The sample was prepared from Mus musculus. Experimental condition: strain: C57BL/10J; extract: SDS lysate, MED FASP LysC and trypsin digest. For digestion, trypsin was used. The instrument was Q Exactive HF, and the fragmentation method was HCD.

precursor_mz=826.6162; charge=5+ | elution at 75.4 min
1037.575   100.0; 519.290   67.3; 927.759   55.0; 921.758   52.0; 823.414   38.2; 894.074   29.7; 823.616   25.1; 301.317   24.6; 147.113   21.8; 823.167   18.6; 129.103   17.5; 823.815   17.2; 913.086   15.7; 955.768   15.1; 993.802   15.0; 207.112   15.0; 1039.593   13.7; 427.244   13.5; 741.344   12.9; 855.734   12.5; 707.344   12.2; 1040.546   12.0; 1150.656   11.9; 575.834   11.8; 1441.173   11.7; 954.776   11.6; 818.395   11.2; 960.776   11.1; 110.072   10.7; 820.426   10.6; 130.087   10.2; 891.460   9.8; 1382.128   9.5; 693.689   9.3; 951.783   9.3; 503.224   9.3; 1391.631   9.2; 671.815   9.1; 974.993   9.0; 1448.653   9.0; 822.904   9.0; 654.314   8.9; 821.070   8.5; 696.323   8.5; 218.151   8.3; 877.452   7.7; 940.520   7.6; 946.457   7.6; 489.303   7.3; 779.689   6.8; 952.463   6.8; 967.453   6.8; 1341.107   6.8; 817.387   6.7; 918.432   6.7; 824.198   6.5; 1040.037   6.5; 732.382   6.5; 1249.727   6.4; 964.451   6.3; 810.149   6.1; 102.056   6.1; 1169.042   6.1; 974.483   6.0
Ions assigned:
y(1) +K: 147.113
y(2) +A: 218.151
y(5) +SAL: 489.303
y(8)²⁺ +HQV: 427.244
y(9) +S: 940.520
y(10) +P: 1037.575
y(10)²⁺: 519.290
y(11) +I: 1150.656
y(11)²⁺: 575.834
y(12) +V: 1249.727
b(9)²⁺: 503.224
b(12)²⁺ +LSH: 671.815
b(21)²⁺: 1169.042
b(21)³⁺: 779.689
b(22)³⁺ +I: 817.387
b(23)³⁺ +D: 855.734
b(24)³⁺ +D: 894.074
b(25)³⁺ +T: 927.759
b(26)³⁺ +V: 960.776
b(27)³⁺ +V: 993.802
y(1)-H2O: 129.103
y(1)-NH3: 130.087
b(25)-H2O²⁺: 1382.128
a(2): 207.112
H immonium: 110.072
Proposed sequence: SFSSDRSHTLSHASYLRDSAMIDDTVVIPSHQVSALAK
Chance of being right: 90%
Modifications: none; Chemical formula: C177H282N52O60S; Calculated mass: 4128.0335 Da; Matched intensity: 50%; Bond coverage: 15 of 37; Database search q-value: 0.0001; Protein match: Ankyrin-2 (Ank2, Q8C8R3); Species: Mus musculus; Stretches of unproven order: S1-T9, L10-H12, A13-M21, H31-V33, S34-L36